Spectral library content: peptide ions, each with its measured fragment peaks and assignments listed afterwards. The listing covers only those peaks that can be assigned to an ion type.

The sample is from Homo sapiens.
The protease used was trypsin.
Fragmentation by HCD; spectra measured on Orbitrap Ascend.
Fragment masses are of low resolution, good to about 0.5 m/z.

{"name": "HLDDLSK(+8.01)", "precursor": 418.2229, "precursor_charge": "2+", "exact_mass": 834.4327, "msms": [[137.05, 100, "y1-18"], [155.15, 46, "y1"], [223.20, 45, "a2"], [242.06, 53, "y2"], [251.09, 51, "b2"], [355.29, 25, "y3"], [409.22, 24, "precursor-18^2"], [470.19, 30, "y4"], [481.20, 96, "b4"], [594.28, 24, "b5"], [698.43, 36, "y6"]]}
Estimated probability: 99%

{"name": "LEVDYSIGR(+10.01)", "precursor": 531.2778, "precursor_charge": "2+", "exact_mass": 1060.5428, "msms": [[135.91, 84, "imm. Y"], [215.05, 81, "a2"], [243.09, 41, "b2"], [605.34, 51, "y5"], [819.44, 100, "y7"], [948.48, 88, "y8"]]}
Estimated probability: 99%

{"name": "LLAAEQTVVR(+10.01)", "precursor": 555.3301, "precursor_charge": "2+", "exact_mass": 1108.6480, "msms": [[185.11, 38, "y1"], [199.15, 29, "a2"], [227.17, 21, "b2"], [280.20, 17, "b3-18"], [284.15, 12, "y2"], [341.24, 12, "a4"], [383.32, 13, "y3"], [498.65, 100, "y9^2"], [546.44, 17, "precursor-18^2"], [612.32, 16, "y5"], [709.46, 18, "b7-18"], [741.50, 14, "y6"], [812.46, 20, "y7"], [883.53, 69, "y8"]]}
Estimated probability: 99%